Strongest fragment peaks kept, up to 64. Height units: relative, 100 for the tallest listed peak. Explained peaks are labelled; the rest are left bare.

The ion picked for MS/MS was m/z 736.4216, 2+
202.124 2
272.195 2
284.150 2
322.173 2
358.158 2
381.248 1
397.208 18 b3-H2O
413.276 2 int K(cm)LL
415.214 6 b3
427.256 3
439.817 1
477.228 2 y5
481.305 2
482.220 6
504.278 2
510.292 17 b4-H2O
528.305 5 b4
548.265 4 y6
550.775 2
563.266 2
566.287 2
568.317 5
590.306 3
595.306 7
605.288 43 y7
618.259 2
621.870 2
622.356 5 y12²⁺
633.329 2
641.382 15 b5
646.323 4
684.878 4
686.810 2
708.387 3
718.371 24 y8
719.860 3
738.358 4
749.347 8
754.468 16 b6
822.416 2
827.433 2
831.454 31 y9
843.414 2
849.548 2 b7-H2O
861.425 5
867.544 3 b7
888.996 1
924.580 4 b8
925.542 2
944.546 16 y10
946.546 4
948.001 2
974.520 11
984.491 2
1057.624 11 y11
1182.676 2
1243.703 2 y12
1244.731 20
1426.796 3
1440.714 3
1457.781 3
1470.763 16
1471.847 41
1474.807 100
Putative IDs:
- EVK(cm)LLLLGAGESGK	0.75

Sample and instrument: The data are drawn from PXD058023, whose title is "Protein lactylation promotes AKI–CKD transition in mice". The sample is from Mus musculus. Sample conditions: material: kidney. The protease used was trypsin. The instrument was timsTOF Pro. Fragment m/z values are singly charged equivalents where a charge could be assigned, and as recorded otherwise.